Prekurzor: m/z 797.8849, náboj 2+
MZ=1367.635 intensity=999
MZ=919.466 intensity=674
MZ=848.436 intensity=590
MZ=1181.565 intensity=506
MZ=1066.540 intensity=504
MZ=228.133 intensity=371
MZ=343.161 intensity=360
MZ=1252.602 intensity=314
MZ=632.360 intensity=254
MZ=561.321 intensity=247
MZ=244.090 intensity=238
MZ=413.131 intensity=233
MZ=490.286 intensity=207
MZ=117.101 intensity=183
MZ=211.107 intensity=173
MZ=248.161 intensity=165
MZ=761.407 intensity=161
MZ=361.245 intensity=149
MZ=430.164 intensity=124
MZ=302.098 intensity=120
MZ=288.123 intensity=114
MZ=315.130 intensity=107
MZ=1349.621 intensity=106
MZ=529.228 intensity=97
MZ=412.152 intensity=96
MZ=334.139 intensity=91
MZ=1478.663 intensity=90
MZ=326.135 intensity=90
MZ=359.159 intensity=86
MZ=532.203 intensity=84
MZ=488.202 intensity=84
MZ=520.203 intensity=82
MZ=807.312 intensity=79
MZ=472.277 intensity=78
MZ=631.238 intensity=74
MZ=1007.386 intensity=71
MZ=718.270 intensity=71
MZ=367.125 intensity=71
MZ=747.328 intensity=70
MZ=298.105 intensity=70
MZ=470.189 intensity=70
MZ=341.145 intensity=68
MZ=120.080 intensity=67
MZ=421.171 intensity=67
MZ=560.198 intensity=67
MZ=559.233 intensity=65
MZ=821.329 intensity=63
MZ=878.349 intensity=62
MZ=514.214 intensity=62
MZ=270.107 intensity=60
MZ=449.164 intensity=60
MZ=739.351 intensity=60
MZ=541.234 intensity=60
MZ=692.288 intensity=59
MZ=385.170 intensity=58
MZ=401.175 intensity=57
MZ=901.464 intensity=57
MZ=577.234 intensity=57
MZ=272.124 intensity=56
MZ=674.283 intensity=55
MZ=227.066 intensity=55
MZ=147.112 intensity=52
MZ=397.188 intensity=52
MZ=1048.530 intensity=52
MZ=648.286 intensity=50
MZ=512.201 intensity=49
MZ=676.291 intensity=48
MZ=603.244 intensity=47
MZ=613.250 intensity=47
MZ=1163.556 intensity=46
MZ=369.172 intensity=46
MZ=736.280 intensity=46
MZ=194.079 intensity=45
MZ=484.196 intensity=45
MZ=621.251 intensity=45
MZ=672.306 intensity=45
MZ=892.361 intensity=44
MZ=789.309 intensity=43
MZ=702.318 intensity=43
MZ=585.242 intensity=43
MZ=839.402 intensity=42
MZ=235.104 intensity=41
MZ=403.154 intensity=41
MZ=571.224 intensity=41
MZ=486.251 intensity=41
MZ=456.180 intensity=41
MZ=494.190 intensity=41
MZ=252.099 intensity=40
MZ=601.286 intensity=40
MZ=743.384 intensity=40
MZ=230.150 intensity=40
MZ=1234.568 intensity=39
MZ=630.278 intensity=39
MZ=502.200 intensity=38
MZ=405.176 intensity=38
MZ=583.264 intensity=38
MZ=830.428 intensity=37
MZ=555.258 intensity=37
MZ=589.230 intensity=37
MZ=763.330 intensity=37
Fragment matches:
1367.64 y13
919.47 y9
848.44 y8
1181.57 y11
1066.54 y10
228.13 b2
343.16 b3
1252.60 y12
632.36 y6
561.32 y5
244.09 internal QD
490.29 y4
211.11 b2-NH3
248.16 y2
761.41 y7
361.25 y3
302.10 internal DAD
315.13 internal QDA
1349.62 y13-H2O
529.23 b5
334.14 internal ADF
1478.66 y14-NH3
326.14 b3-NH3
472.28 y4-H2O
747.33 b7
120.08 Imm-F
421.17 internal DFAS
449.16 internal DADF
739.35 y14-H2O 2+
901.46 y9-H2O
272.12 internal EAA
147.11 y1
1048.53 y10-H2O
512.20 b5-NH3
676.29 b6
1163.56 y11-H2O
743.38 y7-H2O
230.15 y2-H2O
405.18 internal ADFA
830.43 y8-H2O
Possible sequences:
* VQDADFASEAAELTK, probability 99%
Mods: none; Elemental formula: C68H107N17O27; Theoretical neutral mass: 1593.7522 Da; Precursor mass error: +1.9 ppm; Bonds covered: 13 of 14; Observed mass: 1593.755 Da; Residues the ladder does not order: V1-Q2

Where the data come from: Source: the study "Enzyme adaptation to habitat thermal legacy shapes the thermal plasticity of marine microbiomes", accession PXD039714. Sediment microbial proteins extracted, stacking SDS-PAGE gel, in-gel trypsin digestion, C18 StageTip desalting, nanoLC C18 (75 µm x 15 cm) on TripleTOF 5600, searched against site metagenomes. The sample: organism: marine sediment microbial community; material: marine sediment proteome. The digesting enzyme was trypsin. For these measurements the instrument was TripleTOF 5600.